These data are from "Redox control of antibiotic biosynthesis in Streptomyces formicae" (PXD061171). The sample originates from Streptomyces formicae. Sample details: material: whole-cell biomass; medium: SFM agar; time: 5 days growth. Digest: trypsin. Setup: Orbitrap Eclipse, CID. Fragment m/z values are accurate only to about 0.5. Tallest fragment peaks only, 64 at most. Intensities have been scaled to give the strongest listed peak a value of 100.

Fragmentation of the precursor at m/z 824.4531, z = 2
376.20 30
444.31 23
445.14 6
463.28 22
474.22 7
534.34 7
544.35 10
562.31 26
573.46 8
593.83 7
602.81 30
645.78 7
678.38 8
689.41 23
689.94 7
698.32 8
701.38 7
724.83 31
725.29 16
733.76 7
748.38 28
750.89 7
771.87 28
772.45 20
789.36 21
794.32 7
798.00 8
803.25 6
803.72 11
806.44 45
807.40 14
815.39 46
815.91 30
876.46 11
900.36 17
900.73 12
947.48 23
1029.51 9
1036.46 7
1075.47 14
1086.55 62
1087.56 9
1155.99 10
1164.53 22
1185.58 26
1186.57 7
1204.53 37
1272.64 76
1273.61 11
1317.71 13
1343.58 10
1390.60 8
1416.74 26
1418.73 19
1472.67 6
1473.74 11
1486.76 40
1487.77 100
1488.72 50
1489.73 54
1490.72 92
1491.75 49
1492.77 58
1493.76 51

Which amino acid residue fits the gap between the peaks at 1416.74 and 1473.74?
The peaks are 57.00 apart, matching glycine (G) with residue mass 57.02.

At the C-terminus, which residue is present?
Arginine, i.e. R.

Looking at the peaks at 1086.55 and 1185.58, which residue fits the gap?
It works out to 99.03, which fits valine (V) (residue mass 99.07).

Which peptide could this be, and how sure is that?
{"(+304.21)-ASVGEQAQELVGR": "very high, 99%"}

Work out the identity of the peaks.
y4 444.31, y5 573.46, y6 701.38, y7 772.45, y8 900.36, y9 1029.51, y10 1086.55, y11 1185.58, y12 1272.64, b1 376.20, b2 463.28, b3 562.31, b5 748.38, b6 876.46, b7 947.48, b8 1075.47, b9 1204.53, b10 1317.71, b11 1416.74, b12 1473.74, b3-H2O 544.35, a3 534.34, precursor-H2O^2 815.39, y4+i 445.14, y10+i 1087.56, y12+i 1273.61

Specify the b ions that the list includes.
b1, b2, b3, b5, b6, b7, b8, b9, b10, b11 and b12.

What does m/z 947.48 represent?
The signal at m/z 947.48 corresponds to b7, namely the first 7 residues (ASVGEQA), charge 1+.

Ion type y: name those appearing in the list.
y4, y5, y6, y7, y8, y9, y10, y11 and y12.